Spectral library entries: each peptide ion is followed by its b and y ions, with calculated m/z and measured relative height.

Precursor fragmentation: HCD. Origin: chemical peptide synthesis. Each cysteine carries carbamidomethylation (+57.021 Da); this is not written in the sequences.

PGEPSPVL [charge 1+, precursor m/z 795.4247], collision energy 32
155.08 ... 13 "b2"
231.17 ... 5 "y2"
284.12 ... 80 "b3"
328.22 ... 100 "y3"
381.18 ... 15 "b4"
415.26 ... 16 "y4"
468.21 ... 51 "b5"
512.31 ... 75 "y5"
565.26 ... 7 "b6"
641.35 ... 3 "y6"
664.33 ... 27 "b7"
698.37 ... 2 "y7"

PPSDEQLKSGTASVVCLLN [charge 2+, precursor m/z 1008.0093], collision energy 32
133.06 ... 22 "y1"
246.14 ... 14 "y2"
282.14 ... 10 "b3"
359.23 ... 13 "y3"
397.17 ... 52 "b4"
519.26 ... 18 "y4"
526.21 ... 26 "b5"
618.33 ... 8 "y5"
649.81 ... 19 "b13++"
654.27 ... 44 "b6"
699.35 ... 33 "b14++"
748.88 ... 37 "b15++"
767.36 ... 100 "b7"
828.90 ... 35 "b16++"
885.44 ... 20 "b17++"
895.45 ... 75 "b8"
941.98 ... 10 "b18++"
982.48 ... 23 "b9"
1140.55 ... 16 "b11"
1211.59 ... 23 "b12"
1298.62 ... 21 "b13"
1397.69 ... 30 "b14"
1496.76 ... 28 "b15"

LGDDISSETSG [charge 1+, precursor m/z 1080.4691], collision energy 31
163.07 ... 3 "y2"
171.11 ... 5 "b2"
264.12 ... 9 "y3"
286.14 ... 15 "b3"
393.16 ... 2 "y4"
401.17 ... 100 "b4"
480.19 ... 2 "y5"
514.25 ... 20 "b5"
567.23 ... 7 "y6"
601.28 ... 13 "b6"
680.31 ... 2 "y7"
688.31 ... 6 "b7"
817.36 ... 8 "b8"
918.41 ... 6 "b9"
1005.44 ... 2 "b10"

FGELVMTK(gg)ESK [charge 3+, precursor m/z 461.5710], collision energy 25
147.11 ... 8 "y1"
205.10 ... 23 "b2"
234.14 ... 29 "y2"
303.17 ... 6 "y4++"
334.14 ... 38 "b3"
353.69 ... 15 "y5++"
363.19 ... 17 "y3"
419.21 ... 25 "y6++"
447.22 ... 38 "b4"
525.29 ... 17 "y8++"
546.29 ... 34 "b5"
589.81 ... 7 "y9++"
605.33 ... 37 "y4"
618.32 ... 19 "y10++"
677.33 ... 9 "b6"
706.37 ... 100 "y5"
837.41 ... 71 "y6"
936.48 ... 16 "y7"

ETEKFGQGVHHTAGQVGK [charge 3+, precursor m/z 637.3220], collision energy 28
147.11 ... 12 "y1"
204.13 ... 34 "y2"
231.10 ... 5 "b2"
303.20 ... 13 "y3"
399.22 ... 33 "y8++"
467.75 ... 27 "y9++"
545.79 ... 13 "y11++"
557.27 ... 20 "b10++"
559.32 ... 11 "y6"
625.80 ... 5 "b11++"
638.33 ... 70 "y13++"
660.37 ... 33 "y7"
676.32 ... 5 "b12++"
711.87 ... 100 "y14++"
740.35 ... 5 "b14++"
775.91 ... 37 "y15++"
797.43 ... 27 "y8"
804.38 ... 23 "b15++"
840.43 ... 27 "y16++"
853.92 ... 18 "b16++"
882.43 ... 20 "b17++"
934.49 ... 4 "y9"
976.47 ... 4 "b9"
1113.53 ... 11 "b10"

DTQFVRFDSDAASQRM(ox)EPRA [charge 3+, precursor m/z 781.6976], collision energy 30
217.08 ... 3 "b2"
343.21 ... 100 "y3"
345.14 ... 6 "b3"
472.25 ... 3 "y4"
492.21 ... 5 "b4"
531.26 ... 2 "y9++"
566.78 ... 62 "y10++"
606.27 ... 3 "b10++"
619.29 ... 5 "y5"
667.81 ... 23 "y12++"
677.31 ... 2 "b12++"
725.32 ... 3 "y13++"
798.86 ... 4 "y14++"
862.90 ... 5 "b15++"
1000.94 ... 50 "b17++"
1009.47 ... 16 "b8"
1096.51 ... 3 "b9"
1211.53 ... 34 "b10"
1282.57 ... 3 "b11"
1440.64 ... 3 "b13"

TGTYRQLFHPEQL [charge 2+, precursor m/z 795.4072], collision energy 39
132.10 ... 12 "y1"
159.08 ... 9 "b2"
260.12 ... 6 "b3"
260.16 ... 29 "y2"
486.26 ... 24 "y4"
552.78 ... 12 "b9++"
579.29 ... 24 "b5"
601.31 ... 6 "b10++"
707.35 ... 18 "b6"
820.43 ... 35 "b7"
967.50 ... 100 "b8"
1104.56 ... 80 "b9"

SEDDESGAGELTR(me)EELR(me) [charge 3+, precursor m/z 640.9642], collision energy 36
189.13 ... 24 "y1"
217.08 ... 47 "b2"
302.22 ... 41 "y2"
332.11 ... 15 "b3"
431.26 ... 6 "y3"
447.14 ... 7 "b4"
472.78 ... 14 "y7++"
537.30 ... 3 "y8++"
560.30 ... 7 "y4"
565.81 ... 21 "y9++"
601.33 ... 14 "y10++"
629.84 ... 53 "y11++"
673.36 ... 100 "y12++"
737.88 ... 60 "y13++"
795.39 ... 49 "y14++"
852.91 ... 91 "y15++"
917.43 ... 3 "y16++"

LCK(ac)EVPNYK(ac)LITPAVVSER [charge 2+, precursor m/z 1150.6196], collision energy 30
175.12 ... 4 "y1"
274.12 ... 5 "b2"
304.16 ... 1 "y2"
391.19 ... 8 "y3"
444.23 ... 18 "b3"
490.26 ... 8 "y4"
573.27 ... 33 "b4"
589.33 ... 3 "y5"
672.34 ... 16 "b5"
757.42 ... 44 "y7"
814.95 ... 15 "y14++"
858.47 ... 41 "y8"
864.49 ... 4 "y15++"
971.55 ... 19 "y9"
1046.50 ... 3 "b8"
1084.64 ... 22 "y10"
1216.60 ... 3 "b9"
1254.74 ... 15 "y11"
1329.69 ... 3 "b10"
1417.80 ... 6 "y12"
1628.90 ... 100 "y14"
1727.97 ... 6 "y15"
1857.01 ... 3 "y16"

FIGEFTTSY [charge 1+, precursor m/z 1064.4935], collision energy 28
182.08 ... 5 "y1"
261.16 ... 50 "b2"
269.11 ... 29 "y2"
318.18 ... 27 "b3"
370.16 ... 31 "y3"
447.22 ... 100 "b4"
471.21 ... 25 "y4"
594.29 ... 47 "b5"
618.28 ... 38 "y5"
695.34 ... 40 "b6"
747.32 ... 4 "y6"
796.39 ... 19 "b7"
804.34 ... 14 "y7"
883.42 ... 16 "b8"
917.43 ... 4 "y8"

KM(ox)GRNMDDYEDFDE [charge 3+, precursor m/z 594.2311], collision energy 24
148.06 ... 75 "y1"
263.09 ... 49 "y2"
410.16 ... 4 "y3"
425.19 ... 1 "b7++"
482.70 ... 5 "b8++"
525.18 ... 1 "y4"
564.23 ... 13 "b9++"
628.76 ... 33 "b10++"
686.27 ... 100 "b11++"
759.80 ... 66 "b12++"
817.32 ... 96 "b13++"
849.37 ... 2 "b7"
964.40 ... 2 "b8"